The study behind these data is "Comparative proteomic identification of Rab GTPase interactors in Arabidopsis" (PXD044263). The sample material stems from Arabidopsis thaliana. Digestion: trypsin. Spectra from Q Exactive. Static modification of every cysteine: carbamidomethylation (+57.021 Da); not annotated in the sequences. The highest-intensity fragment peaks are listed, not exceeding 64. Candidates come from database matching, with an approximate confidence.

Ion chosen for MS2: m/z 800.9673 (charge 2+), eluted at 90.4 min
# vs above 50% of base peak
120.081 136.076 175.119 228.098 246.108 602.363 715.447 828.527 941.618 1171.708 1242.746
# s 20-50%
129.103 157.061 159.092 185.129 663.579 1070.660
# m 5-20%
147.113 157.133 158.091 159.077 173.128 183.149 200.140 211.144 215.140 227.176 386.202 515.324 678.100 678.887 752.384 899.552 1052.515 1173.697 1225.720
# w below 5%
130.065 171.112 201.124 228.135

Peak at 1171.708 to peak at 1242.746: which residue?
A residue mass of 71.037, that of alanine (A), matches the observed gap of 71.038.

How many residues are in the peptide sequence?
15 residues in total.

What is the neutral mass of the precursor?
The neutral mass is 1599.920 Da, from (m/z − 1.00728) × 2.

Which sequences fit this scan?
* SSAIATELIISNILR | 0.99

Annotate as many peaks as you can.
b2-H2O = 157.061, internal AI-CO = 157.133, y1-NH3 = 158.091, internal SA = 159.077, internal IS-CO = 173.128, y1 = 175.119, internal AI = 185.129, internal NI-CO = 200.140, internal IS = 201.124, internal LI = 227.176, b3-H2O = 228.098, internal NI = 228.135, b3 = 246.108, y4 = 515.324, y5 = 602.363, y6 = 715.447, y7 = 828.527, y8 = 941.618, y9 = 1070.660, y10 = 1171.708, y11-NH3 = 1225.720, y11 = 1242.746

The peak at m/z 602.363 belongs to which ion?
m/z 602.363: y5, the last 5 residues (SNILR), charge 1+.

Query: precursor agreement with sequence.
We calculate m/z 800.9671, so the error is +0.3 ppm.

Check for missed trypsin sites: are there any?
Missed cleavages: none.

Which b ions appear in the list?
b3.